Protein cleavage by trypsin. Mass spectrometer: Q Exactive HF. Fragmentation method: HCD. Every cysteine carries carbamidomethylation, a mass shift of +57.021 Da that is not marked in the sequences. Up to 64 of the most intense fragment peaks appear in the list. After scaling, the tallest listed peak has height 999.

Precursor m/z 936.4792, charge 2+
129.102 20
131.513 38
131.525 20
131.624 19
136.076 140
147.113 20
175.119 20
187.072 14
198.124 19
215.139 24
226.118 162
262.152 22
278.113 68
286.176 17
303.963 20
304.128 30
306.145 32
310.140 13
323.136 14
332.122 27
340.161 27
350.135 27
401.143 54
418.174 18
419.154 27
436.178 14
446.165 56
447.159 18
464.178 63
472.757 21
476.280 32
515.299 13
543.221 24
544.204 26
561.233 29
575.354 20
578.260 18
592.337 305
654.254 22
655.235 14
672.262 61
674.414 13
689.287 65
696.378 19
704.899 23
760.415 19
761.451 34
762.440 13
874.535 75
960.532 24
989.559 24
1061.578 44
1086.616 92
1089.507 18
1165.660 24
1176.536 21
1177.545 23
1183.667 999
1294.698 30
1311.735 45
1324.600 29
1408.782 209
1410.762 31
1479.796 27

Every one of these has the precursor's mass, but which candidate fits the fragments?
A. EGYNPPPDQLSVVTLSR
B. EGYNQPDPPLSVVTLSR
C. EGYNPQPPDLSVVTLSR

EGYNPQPPDLSVVTLSR, labeled C.

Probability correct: 0.99
Peak identities: 175.119 y1, 262.152 y2, 476.280 y4, 575.354 y5, 674.414 y6, 761.451 y7, 874.535 y8, 989.559 y9, 1086.616 y10, 1183.667 y11, 592.337 y11 2+, 1311.735 y12, 1408.782 y13, 704.899 y13 2+, 187.072 b2, 350.135 b3, 464.178 b4, 561.233 b5, 689.287 b6, 1165.660 y11-H2O, 1294.698 y12-NH3, 696.378 y13-NH3 2+, 332.122 b3-H2O, 446.165 b4-H2O, 447.159 b4-NH3, 543.221 b5-H2O, 544.204 b5-NH3, 672.262 b6-NH3, 198.124 PQ-CO internal, 215.139 TL internal, 226.118 PQ internal, 278.113 YN internal, 286.176 SVV internal, 310.140 PPD internal, 340.161 NPQ internal, 136.076 Imm-Y